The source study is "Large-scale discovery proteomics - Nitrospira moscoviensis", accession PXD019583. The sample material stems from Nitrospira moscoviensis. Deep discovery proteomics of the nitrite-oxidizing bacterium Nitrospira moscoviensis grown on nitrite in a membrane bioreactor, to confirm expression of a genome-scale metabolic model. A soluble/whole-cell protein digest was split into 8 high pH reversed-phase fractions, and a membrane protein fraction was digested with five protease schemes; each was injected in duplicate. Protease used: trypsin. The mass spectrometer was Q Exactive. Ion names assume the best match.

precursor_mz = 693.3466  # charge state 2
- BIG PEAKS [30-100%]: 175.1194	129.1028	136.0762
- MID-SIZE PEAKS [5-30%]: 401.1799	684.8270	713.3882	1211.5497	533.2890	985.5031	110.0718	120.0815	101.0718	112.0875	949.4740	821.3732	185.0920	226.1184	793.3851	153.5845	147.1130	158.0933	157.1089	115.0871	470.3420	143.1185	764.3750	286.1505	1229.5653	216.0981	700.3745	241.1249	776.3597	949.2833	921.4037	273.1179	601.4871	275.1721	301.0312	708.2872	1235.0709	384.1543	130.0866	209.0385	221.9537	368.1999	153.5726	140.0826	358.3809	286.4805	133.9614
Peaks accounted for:
mz,ion
112.0875,immonium R-NH3
120.0815,immonium F
136.0762,immonium Y
157.1089,y(1)-H2O
158.0933,y(1)-NH3
175.1194,y(1)
273.1179,b(5)^2+
286.1505,b(2)
384.1543,b(3)-NH3
401.1799,b(3)
684.8270,precursor-NH3^2+
708.2872,b(6)
821.3732,b(7)
949.4740,b(8)
985.5031,y(8)
1211.5497,b(10)
1229.5653,y(10)
Sequences that fit:
* REDGSYIKFDR, 0.99
Mods: none
Calculated monoisotopic mass: 1384.6735 Da
Source protein: Large ribosomal subunit protein uL14 (rplN, A0A0K2G9V3)
Position in protein: 71-81
Taxon: Nitrospira moscoviensis
Order taken from the database: G4-S5, F9-D10